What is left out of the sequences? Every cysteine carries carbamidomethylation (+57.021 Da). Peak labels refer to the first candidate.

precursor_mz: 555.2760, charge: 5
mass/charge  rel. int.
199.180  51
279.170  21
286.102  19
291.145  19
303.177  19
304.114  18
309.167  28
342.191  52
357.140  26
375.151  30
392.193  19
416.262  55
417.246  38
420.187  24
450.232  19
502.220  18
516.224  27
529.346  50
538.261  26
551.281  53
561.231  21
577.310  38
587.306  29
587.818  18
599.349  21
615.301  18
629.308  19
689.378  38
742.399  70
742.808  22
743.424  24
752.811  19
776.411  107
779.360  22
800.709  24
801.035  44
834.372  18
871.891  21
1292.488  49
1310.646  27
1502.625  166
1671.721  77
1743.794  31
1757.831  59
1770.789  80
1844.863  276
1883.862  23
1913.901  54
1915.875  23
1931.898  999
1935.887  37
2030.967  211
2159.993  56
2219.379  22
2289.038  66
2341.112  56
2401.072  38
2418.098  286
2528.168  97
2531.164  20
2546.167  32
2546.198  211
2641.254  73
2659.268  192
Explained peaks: none made
Peptide matches: not identified

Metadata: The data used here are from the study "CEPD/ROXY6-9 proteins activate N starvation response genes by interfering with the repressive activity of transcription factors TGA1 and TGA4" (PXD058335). The biological material was derived from Arabidopsis thaliana. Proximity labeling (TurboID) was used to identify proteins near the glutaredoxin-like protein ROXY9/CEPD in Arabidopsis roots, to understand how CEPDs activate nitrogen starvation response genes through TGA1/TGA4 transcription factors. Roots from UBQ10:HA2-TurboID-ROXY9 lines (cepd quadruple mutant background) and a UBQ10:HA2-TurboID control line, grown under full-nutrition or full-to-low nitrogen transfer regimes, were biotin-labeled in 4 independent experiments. Conditions of this sample: strain: Col-0; material: root; treatment: biotin 150 µM, 1 h; extract: streptavidin pull-down of biotinylated proteins. The digest was prepared with trypsin. The mass spectrometer was Q Exactive HF. Charge deconvolution was applied to those fragments whose charge was readable.